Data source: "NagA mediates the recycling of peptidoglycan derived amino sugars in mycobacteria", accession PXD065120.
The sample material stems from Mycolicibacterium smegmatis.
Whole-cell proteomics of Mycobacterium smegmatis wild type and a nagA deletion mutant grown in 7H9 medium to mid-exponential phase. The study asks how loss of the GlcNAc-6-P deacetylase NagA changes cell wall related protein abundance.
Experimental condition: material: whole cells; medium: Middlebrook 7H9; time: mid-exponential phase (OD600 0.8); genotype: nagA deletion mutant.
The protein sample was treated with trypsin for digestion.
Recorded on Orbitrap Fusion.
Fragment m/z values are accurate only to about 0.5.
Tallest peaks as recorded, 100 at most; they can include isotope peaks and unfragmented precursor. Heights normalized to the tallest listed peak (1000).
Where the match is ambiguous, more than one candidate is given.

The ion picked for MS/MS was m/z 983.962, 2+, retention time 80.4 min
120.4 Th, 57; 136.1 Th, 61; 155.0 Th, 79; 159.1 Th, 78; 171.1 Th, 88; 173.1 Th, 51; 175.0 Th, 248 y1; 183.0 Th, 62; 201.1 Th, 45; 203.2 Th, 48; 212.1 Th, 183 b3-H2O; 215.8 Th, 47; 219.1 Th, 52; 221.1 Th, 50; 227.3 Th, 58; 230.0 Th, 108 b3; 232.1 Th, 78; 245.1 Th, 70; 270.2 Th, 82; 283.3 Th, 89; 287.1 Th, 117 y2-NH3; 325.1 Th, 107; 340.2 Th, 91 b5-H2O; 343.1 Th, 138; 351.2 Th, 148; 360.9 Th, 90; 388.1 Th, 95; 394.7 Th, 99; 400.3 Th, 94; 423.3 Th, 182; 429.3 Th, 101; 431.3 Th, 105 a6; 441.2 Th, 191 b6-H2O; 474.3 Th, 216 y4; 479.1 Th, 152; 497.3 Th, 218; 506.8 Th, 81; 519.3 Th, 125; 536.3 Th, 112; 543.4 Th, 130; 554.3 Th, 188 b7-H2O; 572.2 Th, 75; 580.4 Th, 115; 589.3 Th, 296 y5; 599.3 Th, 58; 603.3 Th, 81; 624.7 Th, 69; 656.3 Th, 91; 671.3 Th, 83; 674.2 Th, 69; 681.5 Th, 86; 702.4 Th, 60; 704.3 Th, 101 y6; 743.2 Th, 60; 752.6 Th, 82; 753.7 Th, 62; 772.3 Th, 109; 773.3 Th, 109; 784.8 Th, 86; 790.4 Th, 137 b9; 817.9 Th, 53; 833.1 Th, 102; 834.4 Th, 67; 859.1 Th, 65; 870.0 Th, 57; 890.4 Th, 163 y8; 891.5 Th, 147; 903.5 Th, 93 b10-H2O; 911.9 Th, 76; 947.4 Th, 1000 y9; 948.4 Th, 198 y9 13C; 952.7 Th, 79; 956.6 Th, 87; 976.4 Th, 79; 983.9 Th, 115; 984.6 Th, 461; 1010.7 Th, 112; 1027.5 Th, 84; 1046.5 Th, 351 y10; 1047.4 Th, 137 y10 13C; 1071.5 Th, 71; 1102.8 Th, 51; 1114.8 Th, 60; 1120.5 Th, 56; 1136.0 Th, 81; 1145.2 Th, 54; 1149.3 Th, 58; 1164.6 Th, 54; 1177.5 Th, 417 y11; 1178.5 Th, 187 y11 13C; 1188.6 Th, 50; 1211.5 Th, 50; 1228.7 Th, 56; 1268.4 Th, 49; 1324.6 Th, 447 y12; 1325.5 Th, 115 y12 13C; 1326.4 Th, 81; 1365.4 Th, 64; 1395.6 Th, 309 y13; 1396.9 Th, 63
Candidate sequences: {"GATAGTLAFMVGGEDDAVER": 0.99}
Modified residues: none
Chemical formula: C82H131N23O31S
Monoisotopic mass: 1965.9102 Da
Cleavages seen: 11 of 19
Protein match: 3-hydroxyisobutyrate dehydrogenase (mmsB, A0QSJ0)
Protein positions: 124-143
Species: Mycolicibacterium smegmatis
Precursor neutral mass: 1965.909 Da
Order not fixed by the main ion series: G1-T3, A4-L7, G13-E14, A17-E19